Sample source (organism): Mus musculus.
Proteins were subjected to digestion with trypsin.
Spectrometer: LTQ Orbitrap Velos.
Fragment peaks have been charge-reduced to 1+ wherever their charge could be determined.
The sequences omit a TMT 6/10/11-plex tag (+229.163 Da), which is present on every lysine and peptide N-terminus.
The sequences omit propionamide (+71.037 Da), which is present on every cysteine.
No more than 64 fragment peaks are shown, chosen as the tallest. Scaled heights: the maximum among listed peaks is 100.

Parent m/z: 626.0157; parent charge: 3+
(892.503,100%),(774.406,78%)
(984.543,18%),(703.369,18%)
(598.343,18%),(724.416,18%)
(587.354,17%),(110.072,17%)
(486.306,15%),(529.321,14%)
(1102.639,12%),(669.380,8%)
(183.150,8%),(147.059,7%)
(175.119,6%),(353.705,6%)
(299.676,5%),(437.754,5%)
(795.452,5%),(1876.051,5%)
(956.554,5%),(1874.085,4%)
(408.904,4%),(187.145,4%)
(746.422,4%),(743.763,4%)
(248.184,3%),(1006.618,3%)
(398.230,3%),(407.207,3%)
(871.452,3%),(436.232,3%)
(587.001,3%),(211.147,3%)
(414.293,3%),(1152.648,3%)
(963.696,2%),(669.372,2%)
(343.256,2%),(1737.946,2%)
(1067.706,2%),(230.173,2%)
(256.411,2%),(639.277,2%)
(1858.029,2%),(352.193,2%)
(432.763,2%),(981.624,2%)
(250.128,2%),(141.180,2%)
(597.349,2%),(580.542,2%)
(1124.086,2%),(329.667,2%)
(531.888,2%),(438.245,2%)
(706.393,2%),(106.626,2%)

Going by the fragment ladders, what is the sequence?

Taking the precursor at m/z 626.0157 with its charge of 3+, we get a neutral mass of 1875.025 Da.

y ladder as read from the C-terminus, with water plus a proton (19.018) as the base:
y1 175.119: +156.101 = R
y(n) 486.306: +311.187 = a gap that this step does not resolve
y(n) 587.354: +101.048 = T
y(n) 724.416: +137.062 = H
y(n) 795.452: +71.036 = A
y(n) 892.503: +97.051 = P
y(n) 1102.639: +210.136 = perhaps L/I + P (order unknown)
Step from the last y ion to MH+: 773.39 = a gap that this step does not resolve

Series: b; read from: N-terminus; start: a proton (1.007):
b1 343.256: +342.249 = L/I with the terminal +229.16
b2 414.293: +71.037 = A
b3 529.321: +115.028 = D
b4 703.369: +174.048 = C(+71.04)
b5 774.406: +71.037 = A
b6 871.452: +97.046 = P
b7 984.543: +113.091 = L/I

Reading, N- to C-terminus: LADCAPLPAHT{311.187}R (unresolved stretches are given as masses). Read L as L or I.

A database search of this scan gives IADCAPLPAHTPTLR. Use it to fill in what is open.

Gap 311.187 -> PTL (311.185)
The peptide's calculated mass is 1875.024 Da.

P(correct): 0.99
Marked peaks: 110.07 (imm(H)); 175.12 (y(1)); 183.15 (internal PL-CO); 211.15 (internal PL); 230.17 (tag ion); 343.26 (b(1)); 353.71 (y(6)-H2O++); 398.23 (y(7)++); 407.21 (internal PAHT); 414.29 (b(2)); 437.75 (y(8)-H2O++); 438.25 (y(8)-NH3++); 486.31 (y(4)); 529.32 (b(3)); 587.35 (y(5)); 703.37 (b(4)); 724.42 (y(6)); 774.41 (b(5)); 795.45 (y(7)); 871.45 (b(6)); 892.50 (y(8)); 956.55 (a(7)); 984.54 (b(7)); 1102.64 (y(10)); 1876.05 (precursor)